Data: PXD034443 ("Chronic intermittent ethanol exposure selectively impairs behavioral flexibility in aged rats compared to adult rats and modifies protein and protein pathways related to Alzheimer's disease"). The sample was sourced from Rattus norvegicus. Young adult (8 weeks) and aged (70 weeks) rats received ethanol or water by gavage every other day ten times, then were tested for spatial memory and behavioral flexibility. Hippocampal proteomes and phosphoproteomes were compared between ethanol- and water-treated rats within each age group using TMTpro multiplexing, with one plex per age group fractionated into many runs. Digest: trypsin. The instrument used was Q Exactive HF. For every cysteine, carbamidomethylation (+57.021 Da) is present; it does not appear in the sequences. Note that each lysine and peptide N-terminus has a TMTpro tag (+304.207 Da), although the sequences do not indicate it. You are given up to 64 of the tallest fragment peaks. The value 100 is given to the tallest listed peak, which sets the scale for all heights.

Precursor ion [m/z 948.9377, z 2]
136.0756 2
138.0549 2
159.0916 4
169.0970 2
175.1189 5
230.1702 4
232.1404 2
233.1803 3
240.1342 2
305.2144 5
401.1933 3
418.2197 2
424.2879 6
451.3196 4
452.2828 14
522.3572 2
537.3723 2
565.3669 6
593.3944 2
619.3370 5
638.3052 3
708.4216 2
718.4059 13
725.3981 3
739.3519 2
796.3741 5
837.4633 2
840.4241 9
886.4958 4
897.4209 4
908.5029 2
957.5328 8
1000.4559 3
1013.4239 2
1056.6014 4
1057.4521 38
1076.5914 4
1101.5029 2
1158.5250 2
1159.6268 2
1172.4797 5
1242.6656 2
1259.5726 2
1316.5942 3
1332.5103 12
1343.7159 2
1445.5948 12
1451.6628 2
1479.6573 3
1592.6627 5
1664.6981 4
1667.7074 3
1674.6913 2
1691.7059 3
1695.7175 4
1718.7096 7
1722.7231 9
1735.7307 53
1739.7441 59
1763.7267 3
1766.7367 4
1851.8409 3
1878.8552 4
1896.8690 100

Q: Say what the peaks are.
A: 1896.8690 is prec | 1057.4521 is y9 | 452.2828 is b1 | 1332.5103 is y11 | 1445.5948 is y12 | 840.4241 is b4 | 565.3669 is b2 | 424.2879 is a1 | 1172.4797 is y10 | 305.2144 is tag ion | 175.1189 is y1 | 796.3741 is y7 | 159.0916 is imm(W) | 897.4209 is y8 | 638.3052 is y5 | 1316.5942 is b9 | 1479.6573 is b10 | 401.1933 is y3-17 | 1000.4559 is b5 | 725.3981 is b3 | 136.0756 is imm(Y) | 418.2197 is y3 | 232.1404 is y2 | 1101.5029 is b6 | 739.3519 is y6 | 1158.5250 is b7 | 1259.5726 is b8 | 1451.6628 is a10 | 537.3723 is a2

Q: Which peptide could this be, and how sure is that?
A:
  FICDCTGTGYWGR - very strong, 99%

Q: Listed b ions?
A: b1, b2, b3, b4, b5, b6, b7, b8, b9 and b10.

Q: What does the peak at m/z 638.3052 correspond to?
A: Ion: y5. m/z: 638.3052. Corresponds to the last 5 residues (GYWGR), charge 1+.